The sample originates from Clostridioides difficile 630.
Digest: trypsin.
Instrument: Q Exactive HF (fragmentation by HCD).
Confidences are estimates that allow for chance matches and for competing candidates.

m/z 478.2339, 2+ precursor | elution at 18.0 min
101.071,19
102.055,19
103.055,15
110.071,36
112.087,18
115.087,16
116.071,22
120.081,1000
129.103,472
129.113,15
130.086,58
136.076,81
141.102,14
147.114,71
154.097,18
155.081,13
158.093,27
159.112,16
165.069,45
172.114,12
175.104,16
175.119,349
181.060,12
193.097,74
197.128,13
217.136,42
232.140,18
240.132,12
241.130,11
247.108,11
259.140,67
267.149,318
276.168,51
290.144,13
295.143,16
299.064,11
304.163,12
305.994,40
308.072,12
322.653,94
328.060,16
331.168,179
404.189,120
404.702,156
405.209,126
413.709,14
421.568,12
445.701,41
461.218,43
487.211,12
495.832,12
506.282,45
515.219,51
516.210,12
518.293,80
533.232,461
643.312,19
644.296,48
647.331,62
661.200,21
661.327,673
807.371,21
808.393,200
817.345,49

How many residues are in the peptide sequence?
Peptide length = 7 residues.

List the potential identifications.
FFKENDR
ID confidence: 99%

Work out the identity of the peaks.
102.06 → imm E
112.09 → imm R-NH3
120.08 → imm F
129.11 → imm R
158.09 → y1-NH3
175.12 → y1
267.15 → a2
290.14 → y2
295.14 → b2
322.65 → y5-NH3^2
331.17 → y5^2
404.19 → y3
404.70 → y6^2
487.21 → int. KEND
515.22 → y4-H2O
516.21 → y4-NH3
533.23 → y4
643.31 → y5-H2O
644.30 → y5-NH3
661.33 → y5
808.39 → y6

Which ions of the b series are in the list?
b2.